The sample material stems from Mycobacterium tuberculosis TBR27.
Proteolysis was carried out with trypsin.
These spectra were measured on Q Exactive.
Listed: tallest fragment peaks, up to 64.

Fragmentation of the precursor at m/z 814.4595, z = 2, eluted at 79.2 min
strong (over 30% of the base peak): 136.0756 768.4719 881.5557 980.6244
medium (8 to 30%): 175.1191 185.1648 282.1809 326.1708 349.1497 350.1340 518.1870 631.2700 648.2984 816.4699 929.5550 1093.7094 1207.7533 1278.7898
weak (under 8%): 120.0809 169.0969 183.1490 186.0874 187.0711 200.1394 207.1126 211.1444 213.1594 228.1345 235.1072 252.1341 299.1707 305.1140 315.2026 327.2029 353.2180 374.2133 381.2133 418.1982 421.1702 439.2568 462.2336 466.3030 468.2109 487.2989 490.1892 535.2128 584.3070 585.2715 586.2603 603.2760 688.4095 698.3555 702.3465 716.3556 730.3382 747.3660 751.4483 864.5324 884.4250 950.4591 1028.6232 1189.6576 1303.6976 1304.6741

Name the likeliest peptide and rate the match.
DAYANLVLPALLAQR, 0.99

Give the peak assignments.
768.4719: y7; 881.5557: y8; 980.6244: y9; 136.0756: immonium Y; 350.1340: b3; 1207.7533: y11; 648.2984: b6; 1093.7094: y10; 631.2700: b6-NH3; 175.1191: y1; 185.1648: int(LV-CO); 349.1497: int(YAN); 1278.7898: y12; 518.1870: b5-NH3; 282.1809: int(LPA); 421.1702: b4; 374.2133: y3; 235.1072: int(AY); 211.1444: int(LP); 299.1707: int(ANL); 186.0874: int(AN); 213.1594: int(LV); 207.1126: int(AY-CO); 183.1490: int(LP-CO); 730.3382: b7-NH3; 535.2128: b5; 169.0969: int(PA); 200.1394: int(NL-CO); 187.0711: b2; 487.2989: y4; 327.2029: int(NLV); 466.3030: int(PALLA); 747.3660: b7; 228.1345: int(NL); 751.4483: y7-NH3; 462.2336: int(YANL); 864.5324: y8-NH3

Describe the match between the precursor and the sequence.
Theoretical m/z 814.4619; mass error -3.0 ppm.

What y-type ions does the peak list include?
y1, y3, y4, y7, y8, y9, y10, y11 and y12.